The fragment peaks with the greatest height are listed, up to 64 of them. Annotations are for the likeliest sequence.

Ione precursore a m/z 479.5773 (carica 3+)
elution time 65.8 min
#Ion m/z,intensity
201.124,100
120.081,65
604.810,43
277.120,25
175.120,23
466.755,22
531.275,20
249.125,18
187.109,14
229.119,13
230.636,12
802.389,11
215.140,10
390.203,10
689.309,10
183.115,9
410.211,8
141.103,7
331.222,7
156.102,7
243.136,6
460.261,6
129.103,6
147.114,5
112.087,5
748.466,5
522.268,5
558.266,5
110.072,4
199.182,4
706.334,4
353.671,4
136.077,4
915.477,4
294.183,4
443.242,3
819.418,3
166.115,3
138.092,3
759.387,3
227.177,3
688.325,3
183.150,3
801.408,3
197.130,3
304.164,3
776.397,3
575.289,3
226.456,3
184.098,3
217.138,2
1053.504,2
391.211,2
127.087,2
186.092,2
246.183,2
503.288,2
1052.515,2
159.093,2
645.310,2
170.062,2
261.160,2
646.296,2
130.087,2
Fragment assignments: {"201.124": "a2+", "120.081": "imm. F", "604.810": "y9++", "277.120": "int. FE", "175.120": "y1+", "466.755": "y7++", "531.275": "y8++", "249.125": "int. FE-CO", "229.119": "b2+", "230.636": "y3++", "802.389": "y6-NH3+", "215.140": "int. EI-CO", "390.203": "int. LFE", "689.309": "y5-NH3+", "410.211": "y6++", "331.222": "y2+", "243.136": "int. EI", "460.261": "y3+", "112.087": "imm. R-NH3", "522.268": "y8-H2O++", "558.266": "y4-NH3+", "199.182": "int. IL-CO", "706.334": "y5+", "353.671": "y5++", "915.477": "y7-NH3+", "443.242": "y3-NH3+", "819.418": "y6+", "166.115": "y2++", "227.177": "int. IL", "688.325": "y5-H2O+", "801.408": "y6-H2O+", "575.289": "y4+", "503.288": "int. LFEI", "261.160": "int. LF"}
Interpretation: DLFEILMDERR [0.99]
PTMs: none
Elemental formula: C62H101N17O20S
Precursor error: -2.0 ppm
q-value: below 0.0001
Neutral mass: 1435.710 Da

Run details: The proteins had been digested by trypsin. Fragmentation by HCD.